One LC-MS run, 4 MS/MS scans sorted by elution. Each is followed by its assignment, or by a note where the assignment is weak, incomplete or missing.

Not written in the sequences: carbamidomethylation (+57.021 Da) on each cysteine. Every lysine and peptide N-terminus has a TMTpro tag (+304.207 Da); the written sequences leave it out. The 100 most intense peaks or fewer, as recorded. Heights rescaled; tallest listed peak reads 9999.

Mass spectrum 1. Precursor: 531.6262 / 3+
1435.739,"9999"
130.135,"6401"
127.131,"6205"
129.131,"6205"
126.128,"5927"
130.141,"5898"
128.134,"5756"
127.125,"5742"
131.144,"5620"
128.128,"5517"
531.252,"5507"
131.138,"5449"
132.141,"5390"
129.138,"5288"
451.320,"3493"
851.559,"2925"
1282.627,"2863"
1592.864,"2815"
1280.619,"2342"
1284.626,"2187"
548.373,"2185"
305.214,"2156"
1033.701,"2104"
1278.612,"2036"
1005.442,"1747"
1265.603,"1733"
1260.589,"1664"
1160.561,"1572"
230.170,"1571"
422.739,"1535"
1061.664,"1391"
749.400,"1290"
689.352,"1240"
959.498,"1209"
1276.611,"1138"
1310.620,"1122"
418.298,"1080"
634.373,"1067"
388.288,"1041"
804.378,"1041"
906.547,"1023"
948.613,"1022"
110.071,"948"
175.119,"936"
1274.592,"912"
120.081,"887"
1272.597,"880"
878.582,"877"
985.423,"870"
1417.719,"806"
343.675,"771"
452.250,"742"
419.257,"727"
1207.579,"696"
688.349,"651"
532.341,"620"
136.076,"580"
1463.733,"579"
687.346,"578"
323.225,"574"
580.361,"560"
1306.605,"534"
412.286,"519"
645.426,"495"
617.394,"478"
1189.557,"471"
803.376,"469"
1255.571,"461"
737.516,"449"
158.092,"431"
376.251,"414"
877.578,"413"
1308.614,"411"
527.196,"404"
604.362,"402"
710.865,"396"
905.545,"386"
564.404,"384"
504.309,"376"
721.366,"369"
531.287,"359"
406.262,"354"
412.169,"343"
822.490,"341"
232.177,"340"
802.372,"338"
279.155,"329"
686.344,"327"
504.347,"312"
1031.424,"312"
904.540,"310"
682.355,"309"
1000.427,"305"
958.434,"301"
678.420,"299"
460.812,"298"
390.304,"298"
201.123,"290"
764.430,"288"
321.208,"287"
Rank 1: TIDDLEEK, carrying a sodium ion in place of a proton (+21.982 Da) at an undetermined site
Conf.: 0.40
Other possibilities: anything else 0.60
Peaks accounted for:
| m/z | ion |
|---|---|
| 130.135 | reporter ion |
| 127.131 | reporter ion |
| 129.131 | reporter ion |
| 126.128 | reporter ion |
| 130.141 | reporter ion |
| 128.134 | reporter ion |
| 127.125 | reporter ion |
| 131.144 | reporter ion |
| 128.128 | reporter ion |
| 131.138 | reporter ion |
| 132.141 | reporter ion |
| 129.138 | reporter ion |
| 451.320 | y1 |
| 1592.864 | precursor |
| 305.214 | whole tag |
| 422.739 | y4(2+) |
| 749.400 | b4 |
| 959.498 | y5 |
| 634.373 | b3 |
| 580.361 | y2 |
| 406.262 | b1 |

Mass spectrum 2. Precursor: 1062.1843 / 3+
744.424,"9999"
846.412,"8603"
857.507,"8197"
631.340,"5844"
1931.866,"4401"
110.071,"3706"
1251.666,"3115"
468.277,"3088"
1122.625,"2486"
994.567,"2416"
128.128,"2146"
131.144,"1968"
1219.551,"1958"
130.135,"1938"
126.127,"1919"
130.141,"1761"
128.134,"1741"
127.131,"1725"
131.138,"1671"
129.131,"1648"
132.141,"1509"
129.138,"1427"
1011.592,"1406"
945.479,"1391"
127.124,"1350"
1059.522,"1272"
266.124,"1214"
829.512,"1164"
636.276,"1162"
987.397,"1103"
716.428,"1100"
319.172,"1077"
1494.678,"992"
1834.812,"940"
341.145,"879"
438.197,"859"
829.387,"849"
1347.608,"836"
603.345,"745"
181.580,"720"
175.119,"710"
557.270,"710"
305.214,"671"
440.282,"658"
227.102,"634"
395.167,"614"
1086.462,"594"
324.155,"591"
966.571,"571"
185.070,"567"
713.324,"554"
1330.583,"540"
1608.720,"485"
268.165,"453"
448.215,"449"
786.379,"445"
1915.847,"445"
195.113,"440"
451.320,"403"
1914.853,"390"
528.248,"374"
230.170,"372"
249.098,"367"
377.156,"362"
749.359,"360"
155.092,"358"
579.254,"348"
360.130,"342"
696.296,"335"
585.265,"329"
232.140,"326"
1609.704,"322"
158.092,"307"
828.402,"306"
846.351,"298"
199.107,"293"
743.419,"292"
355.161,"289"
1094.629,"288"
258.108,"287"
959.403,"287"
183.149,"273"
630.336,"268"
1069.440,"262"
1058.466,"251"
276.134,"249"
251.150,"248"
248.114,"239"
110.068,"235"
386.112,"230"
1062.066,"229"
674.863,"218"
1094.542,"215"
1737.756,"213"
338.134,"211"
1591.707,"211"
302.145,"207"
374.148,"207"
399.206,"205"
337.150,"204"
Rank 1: YYLIHQEPPENFQCNVPLGMESGR at M+2
Conf.: 0.99
Peaks accounted for:
| m/z | ion |
|---|---|
| 744.424 | b3 |
| 846.412 | y8 |
| 857.507 | b4 |
| 631.340 | b2 |
| 1931.866 | y17 |
| 110.071 | Imm-H |
| 1251.666 | b7 |
| 468.277 | b1 |
| 1122.625 | b6 |
| 994.567 | b5 |
| 128.128 | reporter ion |
| 131.144 | reporter ion |
| 1219.551 | y11 |
| 130.135 | reporter ion |
| 126.127 | reporter ion |
| 130.141 | reporter ion |
| 128.134 | reporter ion |
| 127.131 | reporter ion |
| 131.138 | reporter ion |
| 129.131 | reporter ion |
| 132.141 | reporter ion |
| 129.138 | reporter ion |
| 945.479 | y9 |
| 127.124 | reporter ion |
| 1059.522 | y10 |
| 266.124 | internal-HQ |
| 829.512 | a4 |
| 636.276 | y6 |
| 716.428 | a3 |
| 319.172 | y3 |
| 1494.678 | y13 |
| 1834.812 | y16 |
| 341.145 | internal-PEN |
| 438.197 | internal-PPEN |
| 829.387 | y8-17 |
| 1347.608 | y12 |
| 603.345 | a2 |
| 175.119 | y1 |
| 305.214 | whole tag |
| 440.282 | a1 |
| 227.102 | internal-EP |
| 395.167 | internal-HQE |
| 324.155 | internal-EPP |
| 966.571 | a5 |
| 713.324 | internal-PPENFQ |
| 1330.583 | y12-17 |
| 1608.720 | y14 |
| 268.165 | internal-PLG |
| 448.215 | y4 |
| 1915.847 | y17-17 isotope |
| 195.113 | internal-PP |
| 1914.853 | y17-17 |
| 528.248 | internal-PLGME |
| 377.156 | internal-HQE-18 |
| 749.359 | y7 |
| 579.254 | y5 |
| 585.265 | internal-PPENF |
| 232.140 | y2 |
| 158.092 | y1-17 |
| 828.402 | y8-18 |
| 199.107 | internal-EP-28 |
| 355.161 | internal-QEP |
| 1094.629 | a6 |
| 258.108 | internal-QE |
| 276.134 | internal-FQ |
| 251.150 | internal-IH |
| 674.863 | b8(2+) |
| 1737.756 | y15 |
| 1591.707 | y14-17 |
| 302.145 | y3-17 |
| 374.148 | internal-CNV |
| 399.206 | internal-PLGM |
| 337.150 | internal-QEP-18 |

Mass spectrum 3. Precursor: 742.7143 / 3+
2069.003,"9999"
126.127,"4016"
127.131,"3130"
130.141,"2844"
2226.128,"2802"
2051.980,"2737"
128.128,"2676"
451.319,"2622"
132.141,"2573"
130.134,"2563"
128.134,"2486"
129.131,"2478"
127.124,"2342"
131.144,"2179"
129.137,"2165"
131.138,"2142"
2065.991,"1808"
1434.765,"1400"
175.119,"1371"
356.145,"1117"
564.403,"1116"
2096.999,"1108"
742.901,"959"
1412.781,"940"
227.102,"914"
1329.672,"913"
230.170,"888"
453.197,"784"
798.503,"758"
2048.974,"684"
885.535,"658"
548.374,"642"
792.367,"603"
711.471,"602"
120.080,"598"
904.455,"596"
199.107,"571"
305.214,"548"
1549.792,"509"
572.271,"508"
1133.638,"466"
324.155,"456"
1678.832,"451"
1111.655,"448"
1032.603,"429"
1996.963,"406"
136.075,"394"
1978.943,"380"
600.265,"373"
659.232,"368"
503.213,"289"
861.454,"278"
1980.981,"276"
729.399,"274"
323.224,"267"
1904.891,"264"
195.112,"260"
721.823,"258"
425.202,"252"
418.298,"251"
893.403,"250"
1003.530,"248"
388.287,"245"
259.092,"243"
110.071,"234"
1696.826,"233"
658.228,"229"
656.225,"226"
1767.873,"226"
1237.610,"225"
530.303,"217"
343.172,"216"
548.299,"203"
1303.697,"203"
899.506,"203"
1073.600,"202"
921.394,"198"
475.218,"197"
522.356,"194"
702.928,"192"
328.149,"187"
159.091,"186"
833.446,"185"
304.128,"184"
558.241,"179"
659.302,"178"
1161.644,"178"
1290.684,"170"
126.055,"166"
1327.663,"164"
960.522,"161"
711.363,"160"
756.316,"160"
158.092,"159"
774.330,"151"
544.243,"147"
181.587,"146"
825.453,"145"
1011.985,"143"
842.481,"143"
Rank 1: NEEDATELVGLAQAVNAR plus a sodium ion in place of a proton (+21.982 Da), site not determined
Conf.: 0.90
Peaks accounted for:
| m/z | ion |
|---|---|
| 126.127 | reporter ion |
| 127.131 | reporter ion |
| 130.141 | reporter ion |
| 2226.128 | precursor |
| 128.128 | reporter ion |
| 132.141 | reporter ion |
| 130.134 | reporter ion |
| 128.134 | reporter ion |
| 129.131 | reporter ion |
| 127.124 | reporter ion |
| 131.144 | reporter ion |
| 129.137 | reporter ion |
| 131.138 | reporter ion |
| 1434.765 | y14 |
| 175.119 | y1 |
| 792.367 | b4 |
| 305.214 | whole tag |
| 1549.792 | y15 |
| 1678.832 | y16 |
| 1111.655 | y11 |
| 1980.981 | b16 |
| 729.399 | y7 |
| 1696.826 | b13 |
| 1767.873 | b14 |
| 530.303 | y5 |
| 343.172 | y3-17 |
| 548.299 | b2 |
| 899.506 | y9 |
| 158.092 | y1-17 |
| 825.453 | y8-17 |
| 842.481 | y8 |

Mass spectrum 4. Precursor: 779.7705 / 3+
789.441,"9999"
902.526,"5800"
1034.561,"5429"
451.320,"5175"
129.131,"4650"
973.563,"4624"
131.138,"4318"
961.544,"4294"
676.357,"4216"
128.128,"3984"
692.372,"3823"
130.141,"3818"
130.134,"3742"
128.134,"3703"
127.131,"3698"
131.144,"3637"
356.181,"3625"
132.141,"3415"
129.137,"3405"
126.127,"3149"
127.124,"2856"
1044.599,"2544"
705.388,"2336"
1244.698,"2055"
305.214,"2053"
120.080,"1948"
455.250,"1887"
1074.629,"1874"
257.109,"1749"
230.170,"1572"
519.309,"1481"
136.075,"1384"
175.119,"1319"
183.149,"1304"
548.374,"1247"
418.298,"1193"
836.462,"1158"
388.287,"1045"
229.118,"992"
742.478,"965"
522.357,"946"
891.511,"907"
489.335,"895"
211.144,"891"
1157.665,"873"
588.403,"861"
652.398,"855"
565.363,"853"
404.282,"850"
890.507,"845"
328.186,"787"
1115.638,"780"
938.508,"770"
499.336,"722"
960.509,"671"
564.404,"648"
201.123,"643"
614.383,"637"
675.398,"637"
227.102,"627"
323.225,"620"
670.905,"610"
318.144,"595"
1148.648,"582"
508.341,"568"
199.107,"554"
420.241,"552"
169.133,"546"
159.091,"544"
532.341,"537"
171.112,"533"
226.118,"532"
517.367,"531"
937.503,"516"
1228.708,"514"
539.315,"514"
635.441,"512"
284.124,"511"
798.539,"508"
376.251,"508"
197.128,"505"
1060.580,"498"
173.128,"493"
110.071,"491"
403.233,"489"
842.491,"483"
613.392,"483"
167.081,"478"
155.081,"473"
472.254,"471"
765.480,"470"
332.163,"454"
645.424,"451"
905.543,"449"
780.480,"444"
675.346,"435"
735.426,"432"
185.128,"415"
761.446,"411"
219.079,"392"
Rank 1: DAGAGLLAAAM(+15.99)IAVVPGYISR at M+1
Conf.: 0.99
Peaks accounted for:
| m/z | ion |
|---|---|
| 789.441 | b6 |
| 902.526 | b7 |
| 129.131 | reporter ion |
| 973.563 | b8 |
| 131.138 | reporter ion |
| 961.544 | y9 |
| 676.357 | b5 |
| 128.128 | reporter ion |
| 692.372 | y6 |
| 130.141 | reporter ion |
| 130.134 | reporter ion |
| 128.134 | reporter ion |
| 127.131 | reporter ion |
| 131.144 | reporter ion |
| 132.141 | reporter ion |
| 129.137 | reporter ion |
| 126.127 | reporter ion |
| 127.124 | reporter ion |
| 1044.599 | b9 |
| 305.214 | whole tag |
| 1074.629 | y10 |
| 136.075 | Imm-Y |
| 175.119 | y1 |
| 891.511 | y8 isotope |
| 1157.665 | y11-64 |
| 890.507 | y8 |
| 1115.638 | b10 |
| 318.144 | internal-PGY |
| 420.241 | b1 |
| 1228.708 | y12-64 |
| 332.163 | internal-AM(+15.99)I |
| 675.346 | y6-17 |
| 761.446 | a6 |

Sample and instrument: The sample derives from Mus musculus. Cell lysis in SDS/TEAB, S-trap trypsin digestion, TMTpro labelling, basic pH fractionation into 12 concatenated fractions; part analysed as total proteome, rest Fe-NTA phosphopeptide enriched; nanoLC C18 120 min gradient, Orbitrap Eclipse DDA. Sample conditions: material: chondrocytes; extract: total protein (unenriched); fraction: 04. The protein sample was treated with trypsin for digestion.